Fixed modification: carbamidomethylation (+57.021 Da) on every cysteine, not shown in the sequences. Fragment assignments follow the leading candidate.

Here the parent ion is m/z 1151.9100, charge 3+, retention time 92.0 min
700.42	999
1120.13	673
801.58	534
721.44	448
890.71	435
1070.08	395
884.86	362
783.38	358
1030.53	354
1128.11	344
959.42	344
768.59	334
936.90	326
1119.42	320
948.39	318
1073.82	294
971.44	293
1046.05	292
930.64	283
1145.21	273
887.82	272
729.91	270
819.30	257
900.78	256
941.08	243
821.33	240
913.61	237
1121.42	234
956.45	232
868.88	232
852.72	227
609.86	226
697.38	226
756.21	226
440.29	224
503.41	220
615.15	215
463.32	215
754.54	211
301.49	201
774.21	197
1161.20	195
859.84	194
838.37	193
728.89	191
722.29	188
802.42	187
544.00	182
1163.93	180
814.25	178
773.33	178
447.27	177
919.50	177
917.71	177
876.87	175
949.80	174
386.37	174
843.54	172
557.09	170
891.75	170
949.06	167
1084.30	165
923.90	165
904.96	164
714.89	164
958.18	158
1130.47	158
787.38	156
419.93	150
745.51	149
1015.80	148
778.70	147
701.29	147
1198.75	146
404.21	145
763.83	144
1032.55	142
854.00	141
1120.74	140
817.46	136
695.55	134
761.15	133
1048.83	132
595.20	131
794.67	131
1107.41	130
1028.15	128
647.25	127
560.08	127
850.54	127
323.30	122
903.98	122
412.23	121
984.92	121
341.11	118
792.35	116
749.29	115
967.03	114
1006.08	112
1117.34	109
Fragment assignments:
m/z 884.86: y(7)
m/z 1030.53: y(17)++
m/z 948.39: b(17)++
m/z 971.44: y(8)
m/z 754.54: b(14)++ or y(6)-NH3
Putative IDs:
1. HFPELADSAINAQLDLCEDEDVSIRRQAIK [90%]
Modified residues: only the fixed ones | Chemical formula: C147H237N43O51S | Mass error: +2.5 ppm | Bond coverage: 4 of 29 | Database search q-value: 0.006 | Protein's organism: Homo sapiens | Neutral mass: 3452.708 Da

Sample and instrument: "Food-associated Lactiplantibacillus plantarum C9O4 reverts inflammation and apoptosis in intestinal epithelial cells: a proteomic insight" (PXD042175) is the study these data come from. Species sampled: Homo sapiens. Proteins were proteolysed with trypsin. For these measurements the instrument was Orbitrap Fusion and fragmentation was done by HCD. Fragment tolerance: 0.5 m/z.